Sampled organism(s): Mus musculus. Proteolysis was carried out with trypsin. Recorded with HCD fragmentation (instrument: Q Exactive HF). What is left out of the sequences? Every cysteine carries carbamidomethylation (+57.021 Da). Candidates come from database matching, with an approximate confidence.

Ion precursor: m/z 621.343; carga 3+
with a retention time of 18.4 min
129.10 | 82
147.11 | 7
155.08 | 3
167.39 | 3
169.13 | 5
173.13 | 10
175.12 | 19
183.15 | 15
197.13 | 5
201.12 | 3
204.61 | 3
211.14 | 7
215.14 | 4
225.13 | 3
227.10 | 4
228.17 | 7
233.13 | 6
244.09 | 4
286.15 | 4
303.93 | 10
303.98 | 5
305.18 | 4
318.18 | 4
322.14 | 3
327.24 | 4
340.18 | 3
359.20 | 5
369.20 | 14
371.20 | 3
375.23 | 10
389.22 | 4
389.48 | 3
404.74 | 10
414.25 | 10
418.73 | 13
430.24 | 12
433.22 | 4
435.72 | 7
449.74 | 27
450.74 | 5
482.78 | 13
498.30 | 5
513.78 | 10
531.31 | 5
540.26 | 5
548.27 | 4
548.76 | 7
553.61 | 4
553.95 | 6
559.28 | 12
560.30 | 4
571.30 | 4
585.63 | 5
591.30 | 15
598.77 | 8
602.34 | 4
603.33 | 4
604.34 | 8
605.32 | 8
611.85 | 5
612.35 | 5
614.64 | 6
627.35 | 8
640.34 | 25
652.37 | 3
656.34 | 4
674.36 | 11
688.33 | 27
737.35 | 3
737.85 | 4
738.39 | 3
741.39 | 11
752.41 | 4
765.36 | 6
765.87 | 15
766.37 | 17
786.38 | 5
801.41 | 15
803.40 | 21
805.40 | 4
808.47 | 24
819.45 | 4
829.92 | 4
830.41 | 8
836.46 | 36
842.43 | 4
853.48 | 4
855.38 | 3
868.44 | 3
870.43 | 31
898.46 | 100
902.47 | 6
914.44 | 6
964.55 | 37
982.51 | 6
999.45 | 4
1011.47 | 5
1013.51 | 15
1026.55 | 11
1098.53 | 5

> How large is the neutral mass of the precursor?
Applying (m/z − 1.00728) × 3 yields 1861.007 Da.

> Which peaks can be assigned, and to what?
175.12 → y1 +R
359.20 → y3 +PS
430.24 → y4 +A
559.28 → y5 +E
688.33 → y6 +E
801.41 → y7 +L
898.46 → y8 +P
449.74 → y8 2+
1026.55 → y9 +K
513.78 → y9 2+
611.85 → y11 2+ +PV
414.25 → b3 +RKE
640.34 → b5 +PE
369.20 → b6 2+ +P
836.46 → b7 +V
418.73 → b7 2+
964.55 → b8 +K
482.78 → b8 2+
531.31 → b9 2+ +P
652.37 → b11 2+ +LE
752.41 → b13 2+ +EA
603.33 → y11-NH3 2+
819.45 → b7-NH3
808.47 → a7
169.13 → int. PV-CO
183.15 → int. PL-CO
197.13 → int. PV
211.14 → int. PL
227.10 → int. EP
228.17 → int. VK
612.35 → y11 2+ isotope

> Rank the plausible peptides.
1. RKEPEPVKPLEEAPSR 0.99

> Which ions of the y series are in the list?
y1, y3, y4, y5, y6, y7, y8, y9 and y11.

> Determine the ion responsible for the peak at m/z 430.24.
m/z 430.24, ion y4, the last 4 residues (APSR), charge 1+.